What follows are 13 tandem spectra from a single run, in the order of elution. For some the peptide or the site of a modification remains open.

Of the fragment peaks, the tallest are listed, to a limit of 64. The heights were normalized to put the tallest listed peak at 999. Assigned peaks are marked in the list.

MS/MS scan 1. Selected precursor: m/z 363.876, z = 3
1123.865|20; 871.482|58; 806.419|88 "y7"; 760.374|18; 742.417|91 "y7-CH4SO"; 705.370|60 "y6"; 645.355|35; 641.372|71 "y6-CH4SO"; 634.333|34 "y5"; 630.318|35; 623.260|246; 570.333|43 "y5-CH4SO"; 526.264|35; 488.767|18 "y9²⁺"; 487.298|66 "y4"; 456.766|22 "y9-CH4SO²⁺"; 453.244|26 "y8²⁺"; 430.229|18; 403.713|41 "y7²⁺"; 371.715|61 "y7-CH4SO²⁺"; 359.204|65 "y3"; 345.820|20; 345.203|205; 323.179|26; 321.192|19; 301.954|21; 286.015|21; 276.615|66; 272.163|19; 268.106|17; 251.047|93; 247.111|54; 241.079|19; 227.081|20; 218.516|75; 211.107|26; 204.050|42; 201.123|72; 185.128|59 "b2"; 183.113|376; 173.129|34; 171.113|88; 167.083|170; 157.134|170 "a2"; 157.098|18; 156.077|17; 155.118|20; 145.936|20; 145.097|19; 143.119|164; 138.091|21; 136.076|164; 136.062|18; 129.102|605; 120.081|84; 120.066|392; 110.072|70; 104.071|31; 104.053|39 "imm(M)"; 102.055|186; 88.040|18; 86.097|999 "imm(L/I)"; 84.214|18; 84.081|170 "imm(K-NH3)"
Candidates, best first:
- LAVTAM[+15.9949]KSRP | 99%
Bond coverage: 7 of 9 | Measured neutral mass: 1088.606 Da

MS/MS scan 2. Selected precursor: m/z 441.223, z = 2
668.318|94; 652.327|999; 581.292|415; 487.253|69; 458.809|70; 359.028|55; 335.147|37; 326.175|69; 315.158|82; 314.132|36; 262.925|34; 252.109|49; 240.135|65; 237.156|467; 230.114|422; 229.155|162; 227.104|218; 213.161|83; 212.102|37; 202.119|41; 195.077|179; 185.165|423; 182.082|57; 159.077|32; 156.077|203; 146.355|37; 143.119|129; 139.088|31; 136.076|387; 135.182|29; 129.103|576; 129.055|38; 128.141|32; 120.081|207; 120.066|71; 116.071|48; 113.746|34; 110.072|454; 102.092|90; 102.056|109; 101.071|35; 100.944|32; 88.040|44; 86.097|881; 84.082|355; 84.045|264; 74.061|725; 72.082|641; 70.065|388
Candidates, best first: unidentified
Measured neutral mass: 880.431 Da

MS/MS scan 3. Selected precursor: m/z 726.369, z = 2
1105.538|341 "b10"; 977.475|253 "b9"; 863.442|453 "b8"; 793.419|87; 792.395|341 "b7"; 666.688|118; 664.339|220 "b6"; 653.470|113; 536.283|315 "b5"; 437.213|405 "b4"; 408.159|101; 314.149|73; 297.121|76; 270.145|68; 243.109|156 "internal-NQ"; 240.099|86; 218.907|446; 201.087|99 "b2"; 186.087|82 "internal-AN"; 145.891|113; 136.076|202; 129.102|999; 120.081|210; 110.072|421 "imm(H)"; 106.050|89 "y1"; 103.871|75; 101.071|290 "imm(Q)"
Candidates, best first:
- AEVHVQQANQQLS | 99%
Bond coverage: 9 of 12 | Measured neutral mass: 1450.723 Da

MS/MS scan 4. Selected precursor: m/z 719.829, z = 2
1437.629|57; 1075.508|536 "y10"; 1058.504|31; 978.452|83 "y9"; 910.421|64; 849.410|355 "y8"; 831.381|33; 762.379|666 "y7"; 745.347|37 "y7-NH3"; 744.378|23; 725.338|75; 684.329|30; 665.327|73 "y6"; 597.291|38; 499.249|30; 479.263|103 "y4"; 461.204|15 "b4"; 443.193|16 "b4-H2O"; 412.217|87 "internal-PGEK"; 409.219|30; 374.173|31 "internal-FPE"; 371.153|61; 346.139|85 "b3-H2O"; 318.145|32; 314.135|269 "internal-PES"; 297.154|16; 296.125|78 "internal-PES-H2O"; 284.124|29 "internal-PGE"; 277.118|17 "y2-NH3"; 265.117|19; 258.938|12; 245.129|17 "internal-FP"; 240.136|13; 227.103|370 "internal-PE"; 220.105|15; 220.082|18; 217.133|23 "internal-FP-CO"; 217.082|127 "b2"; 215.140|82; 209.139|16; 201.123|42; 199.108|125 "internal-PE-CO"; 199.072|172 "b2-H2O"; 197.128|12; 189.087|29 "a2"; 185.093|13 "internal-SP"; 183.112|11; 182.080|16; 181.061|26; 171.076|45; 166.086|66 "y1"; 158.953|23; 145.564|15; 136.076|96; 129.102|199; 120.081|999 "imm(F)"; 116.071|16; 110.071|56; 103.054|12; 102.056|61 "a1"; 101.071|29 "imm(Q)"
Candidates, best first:
- ESFPESPGEKGQF | 99%
Bond coverage: 8 of 12 | Measured neutral mass: 1437.643 Da

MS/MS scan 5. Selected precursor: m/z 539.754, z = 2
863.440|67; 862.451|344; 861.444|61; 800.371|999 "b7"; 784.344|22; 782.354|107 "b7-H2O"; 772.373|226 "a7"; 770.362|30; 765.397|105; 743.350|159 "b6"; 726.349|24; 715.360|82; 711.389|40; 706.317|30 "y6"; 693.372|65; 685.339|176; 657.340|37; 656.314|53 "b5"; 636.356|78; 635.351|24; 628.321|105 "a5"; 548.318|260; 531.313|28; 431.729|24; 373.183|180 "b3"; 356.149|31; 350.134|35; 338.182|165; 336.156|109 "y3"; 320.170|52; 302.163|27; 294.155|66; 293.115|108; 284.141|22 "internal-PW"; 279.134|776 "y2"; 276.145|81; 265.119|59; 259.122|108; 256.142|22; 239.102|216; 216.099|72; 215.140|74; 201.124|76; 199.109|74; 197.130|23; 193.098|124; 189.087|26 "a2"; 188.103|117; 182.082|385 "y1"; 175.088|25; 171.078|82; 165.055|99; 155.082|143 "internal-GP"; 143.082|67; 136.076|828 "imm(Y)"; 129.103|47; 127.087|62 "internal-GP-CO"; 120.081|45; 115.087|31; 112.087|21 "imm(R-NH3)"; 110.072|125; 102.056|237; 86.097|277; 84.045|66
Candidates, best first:
- DTRPWSGPY | 90%
Bond coverage: 5 of 8 | Measured neutral mass: 1077.493 Da

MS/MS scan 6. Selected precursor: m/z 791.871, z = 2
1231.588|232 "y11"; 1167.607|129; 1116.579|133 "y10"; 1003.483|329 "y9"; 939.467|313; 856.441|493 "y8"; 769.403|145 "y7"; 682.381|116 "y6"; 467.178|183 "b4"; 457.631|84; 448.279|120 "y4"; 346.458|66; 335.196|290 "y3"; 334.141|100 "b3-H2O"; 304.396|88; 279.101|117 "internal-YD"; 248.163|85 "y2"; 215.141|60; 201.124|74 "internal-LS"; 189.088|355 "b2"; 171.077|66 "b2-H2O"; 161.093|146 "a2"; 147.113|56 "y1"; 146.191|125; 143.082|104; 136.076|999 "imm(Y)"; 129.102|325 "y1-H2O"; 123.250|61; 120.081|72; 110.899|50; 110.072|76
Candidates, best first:
- STYDLM[+15.9949]SSAYLSTK | 99%
Bond coverage: 11 of 13 | Measured neutral mass: 1581.727 Da

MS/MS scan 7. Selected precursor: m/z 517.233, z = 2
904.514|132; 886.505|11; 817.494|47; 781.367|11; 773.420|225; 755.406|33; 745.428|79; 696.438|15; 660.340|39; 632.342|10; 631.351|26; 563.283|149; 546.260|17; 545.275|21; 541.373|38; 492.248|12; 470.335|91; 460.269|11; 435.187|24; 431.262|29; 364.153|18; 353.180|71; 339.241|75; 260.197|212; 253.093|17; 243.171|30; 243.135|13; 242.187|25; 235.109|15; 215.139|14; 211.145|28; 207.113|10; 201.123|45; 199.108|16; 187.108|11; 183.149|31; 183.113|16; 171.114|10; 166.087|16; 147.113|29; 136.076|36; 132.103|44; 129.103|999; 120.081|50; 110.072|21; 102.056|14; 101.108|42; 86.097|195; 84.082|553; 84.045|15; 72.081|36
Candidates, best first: not identified
Measured neutral mass: 1032.451 Da
Several fragments fit a peptide of similar m/z: KSFEAPIKL (2+), giving 132.103: y1; 260.197: y2; 470.335: y4; 492.248: b4; 541.373: y5; 563.283: b5; 773.420: b7; 904.514: y8

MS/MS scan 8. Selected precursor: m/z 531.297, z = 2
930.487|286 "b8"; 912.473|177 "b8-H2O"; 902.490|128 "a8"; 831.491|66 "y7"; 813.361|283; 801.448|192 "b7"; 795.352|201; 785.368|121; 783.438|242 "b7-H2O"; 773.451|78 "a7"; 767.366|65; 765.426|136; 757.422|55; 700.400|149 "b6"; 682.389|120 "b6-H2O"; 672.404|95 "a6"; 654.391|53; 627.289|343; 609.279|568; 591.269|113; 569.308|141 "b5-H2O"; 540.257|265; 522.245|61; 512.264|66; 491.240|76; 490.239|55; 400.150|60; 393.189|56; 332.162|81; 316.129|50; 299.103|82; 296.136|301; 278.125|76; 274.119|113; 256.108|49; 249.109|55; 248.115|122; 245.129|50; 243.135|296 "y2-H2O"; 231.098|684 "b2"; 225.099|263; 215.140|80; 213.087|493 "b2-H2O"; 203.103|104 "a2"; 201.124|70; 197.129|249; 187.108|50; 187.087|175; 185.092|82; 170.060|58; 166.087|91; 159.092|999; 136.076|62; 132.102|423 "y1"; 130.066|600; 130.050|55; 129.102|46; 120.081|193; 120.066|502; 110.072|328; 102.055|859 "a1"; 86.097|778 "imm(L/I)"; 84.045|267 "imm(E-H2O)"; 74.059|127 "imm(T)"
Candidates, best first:
- ETIRSITEI | 80%
- something unlisted | 20%
Measured neutral mass: 1060.579 Da

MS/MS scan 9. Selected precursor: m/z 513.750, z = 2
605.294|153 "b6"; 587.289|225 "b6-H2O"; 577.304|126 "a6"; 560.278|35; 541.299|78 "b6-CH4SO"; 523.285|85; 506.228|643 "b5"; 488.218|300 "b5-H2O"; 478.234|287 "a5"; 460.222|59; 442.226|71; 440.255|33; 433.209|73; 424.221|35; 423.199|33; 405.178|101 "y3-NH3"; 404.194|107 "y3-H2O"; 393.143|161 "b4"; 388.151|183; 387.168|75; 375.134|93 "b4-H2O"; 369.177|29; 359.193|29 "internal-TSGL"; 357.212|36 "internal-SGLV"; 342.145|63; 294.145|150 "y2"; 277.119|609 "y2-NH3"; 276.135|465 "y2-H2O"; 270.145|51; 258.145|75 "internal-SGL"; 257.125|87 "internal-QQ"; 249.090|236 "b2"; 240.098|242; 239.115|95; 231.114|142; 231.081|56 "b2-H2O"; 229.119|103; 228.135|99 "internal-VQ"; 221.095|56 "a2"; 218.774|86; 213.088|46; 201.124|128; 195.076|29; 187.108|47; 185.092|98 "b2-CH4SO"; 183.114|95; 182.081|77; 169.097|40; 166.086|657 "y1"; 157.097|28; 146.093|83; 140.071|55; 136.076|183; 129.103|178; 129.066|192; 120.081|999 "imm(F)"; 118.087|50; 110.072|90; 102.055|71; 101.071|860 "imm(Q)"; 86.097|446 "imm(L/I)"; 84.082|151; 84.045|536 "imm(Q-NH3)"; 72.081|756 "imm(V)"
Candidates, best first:
- M[+15.9949]TSGLVQQF | 98%
Bond coverage: 6 of 8 | Measured neutral mass: 1025.485 Da

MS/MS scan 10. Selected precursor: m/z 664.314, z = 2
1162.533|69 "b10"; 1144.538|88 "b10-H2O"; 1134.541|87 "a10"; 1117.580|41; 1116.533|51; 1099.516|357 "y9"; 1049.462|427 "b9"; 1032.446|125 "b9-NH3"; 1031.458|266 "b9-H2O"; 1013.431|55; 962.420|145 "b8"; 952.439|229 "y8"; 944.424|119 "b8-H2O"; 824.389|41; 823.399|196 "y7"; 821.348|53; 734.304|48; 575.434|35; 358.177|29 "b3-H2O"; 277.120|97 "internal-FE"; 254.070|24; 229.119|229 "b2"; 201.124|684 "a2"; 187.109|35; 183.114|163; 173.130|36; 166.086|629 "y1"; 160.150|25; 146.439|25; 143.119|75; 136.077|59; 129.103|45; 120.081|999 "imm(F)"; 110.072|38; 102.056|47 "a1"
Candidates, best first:
- EVFEGREDSIF | 98%
Bond coverage: 6 of 10 | Measured neutral mass: 1326.613 Da

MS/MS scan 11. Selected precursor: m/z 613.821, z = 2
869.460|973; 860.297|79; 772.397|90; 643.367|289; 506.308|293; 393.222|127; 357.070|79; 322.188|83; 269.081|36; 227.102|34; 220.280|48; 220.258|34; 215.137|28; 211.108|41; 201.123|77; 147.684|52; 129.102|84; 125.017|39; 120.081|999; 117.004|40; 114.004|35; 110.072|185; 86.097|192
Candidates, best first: none found
Measured neutral mass: 1225.627 Da

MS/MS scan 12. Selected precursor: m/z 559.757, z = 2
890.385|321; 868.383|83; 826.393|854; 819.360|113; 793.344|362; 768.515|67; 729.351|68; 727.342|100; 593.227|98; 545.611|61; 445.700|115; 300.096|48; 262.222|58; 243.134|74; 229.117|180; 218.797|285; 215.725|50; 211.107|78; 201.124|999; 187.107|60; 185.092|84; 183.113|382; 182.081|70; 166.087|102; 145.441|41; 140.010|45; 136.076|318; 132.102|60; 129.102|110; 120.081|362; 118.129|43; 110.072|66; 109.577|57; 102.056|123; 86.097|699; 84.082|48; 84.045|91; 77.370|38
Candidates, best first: no peptide assigned
Measured neutral mass: 1117.499 Da

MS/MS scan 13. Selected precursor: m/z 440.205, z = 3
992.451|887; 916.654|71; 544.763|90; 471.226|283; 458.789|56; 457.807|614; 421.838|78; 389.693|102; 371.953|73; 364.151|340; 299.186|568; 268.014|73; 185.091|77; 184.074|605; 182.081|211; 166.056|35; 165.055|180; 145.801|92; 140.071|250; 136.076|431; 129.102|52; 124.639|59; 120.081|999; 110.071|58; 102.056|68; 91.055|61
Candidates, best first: no reliable match
Measured neutral mass: 1317.593 Da

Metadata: Species: Homo sapiens. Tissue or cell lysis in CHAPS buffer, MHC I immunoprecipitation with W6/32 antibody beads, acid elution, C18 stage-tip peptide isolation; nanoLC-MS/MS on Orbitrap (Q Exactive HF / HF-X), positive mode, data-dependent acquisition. Conditions of this sample: extract: MHC class I immunoprecipitated peptides. These peptides were analyzed without prior protease digestion.